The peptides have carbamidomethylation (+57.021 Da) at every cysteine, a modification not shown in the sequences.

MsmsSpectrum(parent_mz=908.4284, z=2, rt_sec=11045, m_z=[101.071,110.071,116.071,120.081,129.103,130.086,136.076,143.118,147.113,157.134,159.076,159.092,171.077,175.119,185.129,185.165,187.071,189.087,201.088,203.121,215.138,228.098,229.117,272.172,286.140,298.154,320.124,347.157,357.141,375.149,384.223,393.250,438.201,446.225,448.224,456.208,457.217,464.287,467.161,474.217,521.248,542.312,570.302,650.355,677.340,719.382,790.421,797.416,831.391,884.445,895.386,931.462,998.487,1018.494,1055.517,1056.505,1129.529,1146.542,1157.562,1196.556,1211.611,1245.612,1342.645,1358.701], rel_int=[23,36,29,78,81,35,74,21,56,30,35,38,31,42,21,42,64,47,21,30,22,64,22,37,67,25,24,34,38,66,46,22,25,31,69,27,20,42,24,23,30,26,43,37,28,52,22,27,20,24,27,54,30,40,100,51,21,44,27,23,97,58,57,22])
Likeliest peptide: STGEVMGVGNSFGEAFVK [confident, 99%]
Elemental formula: C79H122N20O27S
Backbone bonds with an ion: 12 of 17
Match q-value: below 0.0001
Protein: Carbamoyl phosphate synthase large chain (carB, A0ABR4R870)
Protein positions: 914-931
Observed mass: 1814.842 Da
Residues the ladder does not order: S1-T2, G3-E4, G7-V8, G13-E14, F16-V17
Assignments: 120.081 = Imm-F, 129.103 = y1-H2O, 130.086 = y1-NH3, 147.113 = y1, 171.077 = b2-H2O, 189.087 = b2, 228.098 = b3-H2O, 286.140 = internal GEV, 347.157 = a4, 357.141 = b4-H2O, 375.149 = b4, 393.250 = y3, 446.225 = a5, 456.208 = b5-H2O, 464.287 = y4, 474.217 = b5, 650.355 = y6, 797.416 = y7, 884.445 = y8, 998.487 = y9, 1055.517 = y10, 1211.611 = y12, 1342.645 = y13
Probably co-isolated: VGGGWLVQSPDAYNVPR [z=2] - 175.119 = y1, 272.172 = y2, 457.217 = b5, 570.302 = b6, 719.382 = y6, 931.462 = y8, 1018.494 = y9, 1358.701 = y12

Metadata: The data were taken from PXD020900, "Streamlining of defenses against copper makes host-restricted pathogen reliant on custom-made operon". Taxonomy: Bordetella bronchiseptica. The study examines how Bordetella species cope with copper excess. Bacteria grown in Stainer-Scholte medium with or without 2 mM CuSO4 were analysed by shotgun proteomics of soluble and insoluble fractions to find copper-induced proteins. Experimental condition: material: cells; medium: Stainer-Scholte medium. Protein digestion was performed with trypsin. Mass spectrometer: Q Exactive.